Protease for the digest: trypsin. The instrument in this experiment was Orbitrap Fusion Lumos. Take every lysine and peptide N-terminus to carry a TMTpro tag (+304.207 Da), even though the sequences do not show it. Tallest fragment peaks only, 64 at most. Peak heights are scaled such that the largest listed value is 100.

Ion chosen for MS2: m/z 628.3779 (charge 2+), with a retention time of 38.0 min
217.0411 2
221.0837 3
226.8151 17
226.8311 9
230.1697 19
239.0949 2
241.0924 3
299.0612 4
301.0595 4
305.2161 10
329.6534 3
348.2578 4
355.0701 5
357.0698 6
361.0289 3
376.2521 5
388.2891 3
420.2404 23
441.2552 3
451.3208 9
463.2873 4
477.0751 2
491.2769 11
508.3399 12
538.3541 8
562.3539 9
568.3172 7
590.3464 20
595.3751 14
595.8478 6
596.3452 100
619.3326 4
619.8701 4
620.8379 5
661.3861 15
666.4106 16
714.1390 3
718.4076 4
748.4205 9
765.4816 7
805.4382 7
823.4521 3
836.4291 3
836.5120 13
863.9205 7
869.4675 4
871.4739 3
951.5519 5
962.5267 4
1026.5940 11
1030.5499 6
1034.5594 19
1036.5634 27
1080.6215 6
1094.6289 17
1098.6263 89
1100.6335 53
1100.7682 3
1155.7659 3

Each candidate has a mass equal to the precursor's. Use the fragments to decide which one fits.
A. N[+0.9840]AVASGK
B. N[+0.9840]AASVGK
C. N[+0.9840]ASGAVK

The peptide is N[+0.9840]AVASGK (A). Matched b and y ions by option: 12 for A, 8 for B and 6 for C.

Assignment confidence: near certain
Fragment matches: {"305.2161": "tag ion", "420.2404": "b1", "451.3208": "y1", "463.2873": "a2", "491.2769": "b2", "508.3399": "y2", "562.3539": "a3", "590.3464": "b3", "595.3751": "y3", "619.8701": "prec-NH3^2+", "661.3861": "b4", "666.4106": "y4", "748.4205": "b5", "765.4816": "y5", "805.4382": "b6", "836.5120": "y6"}